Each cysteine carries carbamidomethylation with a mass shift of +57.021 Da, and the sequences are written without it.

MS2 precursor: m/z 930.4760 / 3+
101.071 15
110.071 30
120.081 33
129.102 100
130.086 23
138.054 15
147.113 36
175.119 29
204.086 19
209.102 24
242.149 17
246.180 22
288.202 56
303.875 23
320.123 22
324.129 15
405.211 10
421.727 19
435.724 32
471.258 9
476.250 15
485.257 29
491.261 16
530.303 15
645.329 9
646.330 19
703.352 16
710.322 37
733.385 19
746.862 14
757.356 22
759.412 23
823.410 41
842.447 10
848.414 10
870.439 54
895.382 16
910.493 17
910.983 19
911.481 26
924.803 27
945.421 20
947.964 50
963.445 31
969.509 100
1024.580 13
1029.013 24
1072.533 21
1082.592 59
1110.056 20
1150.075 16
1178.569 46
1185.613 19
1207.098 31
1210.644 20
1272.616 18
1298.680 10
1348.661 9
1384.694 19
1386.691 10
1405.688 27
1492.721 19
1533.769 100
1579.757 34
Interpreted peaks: imm Q at 101.07 | y1-H2O at 129.10 | y1-NH3 at 130.09 | y1 at 147.11 | internal-QI at 242.15 | y2 at 246.18 | b8²⁺ at 435.72 | b9-H2O²⁺ at 476.25 | b9²⁺ at 485.26 | y4 at 491.26 | y11²⁺ at 646.33 | y13²⁺ at 703.35 | y6 at 733.39 | y14²⁺ at 746.86 | b7 at 757.36 | a8 at 842.45 | y7 at 848.41 | b8 at 870.44 | parent-NH3³⁺ at 924.80 | y8-H2O at 945.42 | y8 at 963.45 | b9 at 969.51 | b20²⁺ at 1029.01 | y20-NH3²⁺ at 1072.53 | b10 at 1082.59 | b22²⁺ at 1150.08 | y10 at 1178.57 | b23²⁺ at 1207.10 | b11 at 1210.64 | b24²⁺ at 1272.62 | y12 at 1348.66 | y13 at 1405.69 | y14 at 1492.72 | y15 at 1579.76
Call: GTGREQQIVIQSSGGLSKDDIENMVK, confident
Modified residues: none; Calculated mass: 2788.4025 Da; Precursor error: +1.3 ppm; Matched intensity: 56%; Cleavages seen: 17 of 25; Source protein: Stress-70 protein, mitochondrial (HSPA9, P38646); Species: Homo sapiens; Observed mass: 2788.406 Da; Order not shown by the fragments: G1-Q7, S17-K18, I21-E22

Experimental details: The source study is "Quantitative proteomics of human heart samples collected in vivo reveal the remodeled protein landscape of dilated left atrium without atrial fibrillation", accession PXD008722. The specimen is from Homo sapiens. Experimental condition: material: right atrium biopsy; clinical group: mitral valve regurgitation; fraction: 3. Proteolysis was carried out with trypsin. Mass spectrometer Q Exactive, fragmentation HCD.